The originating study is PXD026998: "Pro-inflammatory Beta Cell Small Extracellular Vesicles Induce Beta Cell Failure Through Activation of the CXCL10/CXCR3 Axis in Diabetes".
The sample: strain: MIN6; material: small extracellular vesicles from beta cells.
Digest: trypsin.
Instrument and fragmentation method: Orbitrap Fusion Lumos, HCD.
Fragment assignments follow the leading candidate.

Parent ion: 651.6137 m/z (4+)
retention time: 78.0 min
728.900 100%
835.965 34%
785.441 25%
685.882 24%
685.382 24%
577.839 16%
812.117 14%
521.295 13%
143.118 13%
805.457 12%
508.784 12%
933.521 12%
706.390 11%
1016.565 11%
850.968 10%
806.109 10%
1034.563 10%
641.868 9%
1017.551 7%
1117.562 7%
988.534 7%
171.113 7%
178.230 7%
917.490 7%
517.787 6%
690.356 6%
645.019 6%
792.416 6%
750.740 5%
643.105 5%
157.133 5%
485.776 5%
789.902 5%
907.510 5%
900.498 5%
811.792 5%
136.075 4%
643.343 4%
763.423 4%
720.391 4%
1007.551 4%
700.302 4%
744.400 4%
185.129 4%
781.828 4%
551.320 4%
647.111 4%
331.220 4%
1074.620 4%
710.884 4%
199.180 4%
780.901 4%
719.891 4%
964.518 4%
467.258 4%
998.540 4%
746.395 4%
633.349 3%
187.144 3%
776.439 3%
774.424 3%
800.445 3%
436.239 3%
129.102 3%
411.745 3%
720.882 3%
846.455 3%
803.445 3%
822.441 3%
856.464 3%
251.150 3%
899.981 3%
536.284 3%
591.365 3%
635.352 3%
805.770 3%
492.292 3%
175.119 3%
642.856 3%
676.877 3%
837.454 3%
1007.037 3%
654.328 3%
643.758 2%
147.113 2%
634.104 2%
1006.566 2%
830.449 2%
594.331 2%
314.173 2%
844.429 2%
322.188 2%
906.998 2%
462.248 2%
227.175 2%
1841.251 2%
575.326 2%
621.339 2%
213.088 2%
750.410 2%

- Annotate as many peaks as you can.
  y1 175.119
y2 331.220
y8(2+) 436.239
y9(2+) 485.776
y10(2+) 521.295
y11(2+) 577.839
y12(2+) 641.868
y13(2+) 685.382
y14(2+) 728.900
y15(2+) 785.441
y16(2+) 835.965
y17(2+) 899.981
y18(3+) 633.349
y19(2+) 1007.037
y21(3+) 750.410
y23(3+) 811.792
b2 171.113
b5 492.292
b6 591.365
b7 706.390
b8 805.457
b9 933.521
b9(2+) 467.258
b10 1034.563
b10(2+) 517.787
y6-NH3 654.328
y13-NH3(2+) 676.877
y14-H2O(2+) 719.891
y14-NH3(2+) 720.391
y15-H2O(2+) 776.439
y19-NH3(2+) 998.540
b10-H2O 1016.565
b10-NH3 1017.551
b10-H2O(2+) 508.784
a2 143.118
a10 1006.566
p-H2O(4+) 647.111
internal-LA-CO 157.133
internal-LA 185.129
internal-VDV 314.173
internal-LAH 322.188
y13(2+)+i 685.882

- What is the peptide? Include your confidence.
  AVLAHVDVQTLSSQLAVTVGPGERR, probability 99%